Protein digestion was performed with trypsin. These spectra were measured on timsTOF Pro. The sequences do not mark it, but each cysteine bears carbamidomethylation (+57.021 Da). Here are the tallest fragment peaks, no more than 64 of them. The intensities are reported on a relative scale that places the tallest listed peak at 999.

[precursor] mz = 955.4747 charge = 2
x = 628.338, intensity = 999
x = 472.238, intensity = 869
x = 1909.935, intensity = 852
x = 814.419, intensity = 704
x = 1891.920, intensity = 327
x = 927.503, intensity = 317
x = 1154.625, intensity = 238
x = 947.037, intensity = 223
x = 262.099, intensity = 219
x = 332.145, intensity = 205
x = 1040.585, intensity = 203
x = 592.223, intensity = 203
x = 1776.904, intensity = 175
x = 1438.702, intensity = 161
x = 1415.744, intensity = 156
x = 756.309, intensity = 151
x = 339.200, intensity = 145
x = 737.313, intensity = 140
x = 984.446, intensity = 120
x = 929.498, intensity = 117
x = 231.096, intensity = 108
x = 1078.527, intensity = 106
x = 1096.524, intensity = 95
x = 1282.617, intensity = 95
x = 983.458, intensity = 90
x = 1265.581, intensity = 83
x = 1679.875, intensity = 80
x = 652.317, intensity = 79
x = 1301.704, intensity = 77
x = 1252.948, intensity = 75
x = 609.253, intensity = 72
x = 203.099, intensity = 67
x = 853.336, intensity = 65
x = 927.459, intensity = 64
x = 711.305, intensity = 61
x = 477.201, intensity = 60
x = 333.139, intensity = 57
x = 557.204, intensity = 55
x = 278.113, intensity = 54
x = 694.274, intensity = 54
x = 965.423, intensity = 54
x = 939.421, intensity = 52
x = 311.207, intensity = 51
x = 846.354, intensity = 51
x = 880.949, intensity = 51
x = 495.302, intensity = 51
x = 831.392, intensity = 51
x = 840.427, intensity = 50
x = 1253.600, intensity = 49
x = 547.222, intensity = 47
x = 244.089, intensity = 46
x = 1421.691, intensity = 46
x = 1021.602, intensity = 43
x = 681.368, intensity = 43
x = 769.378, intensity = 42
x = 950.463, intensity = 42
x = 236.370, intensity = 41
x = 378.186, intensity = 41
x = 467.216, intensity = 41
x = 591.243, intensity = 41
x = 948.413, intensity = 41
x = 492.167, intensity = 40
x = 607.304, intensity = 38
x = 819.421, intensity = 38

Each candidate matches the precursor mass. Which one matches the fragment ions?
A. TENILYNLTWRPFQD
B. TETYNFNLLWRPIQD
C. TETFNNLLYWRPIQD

B: TETYNFNLLWRPIQD. Matches (b and y ions) = 5 for A, 20 for B and 12 for C.

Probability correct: 99%
Peaks accounted for:
  262.10 y2
  472.24 y4
  628.34 y5
  814.42 y6
  927.50 y7
  1040.59 y8
  1154.63 y9
  1301.70 y10
  1415.74 y11
  1679.88 y13
  840.43 y13^2
  231.10 b2
  332.15 b3
  609.25 b5
  756.31 b6
  983.46 b8
  1096.52 b9
  1282.62 b10
  1438.70 b11
  1776.90 b14
  244.09 y2-H2O
  477.20 b4-H2O
  591.24 b5-H2O
  592.22 b5-NH3
  853.34 b7-NH3
  965.42 b8-H2O
  1078.53 b9-H2O
  1265.58 b10-NH3
  1421.69 b11-NH3
  203.10 a2
  1909.94 precursor
  278.11 internal-YN
  339.20 internal-PIQ
  495.30 internal-RPIQ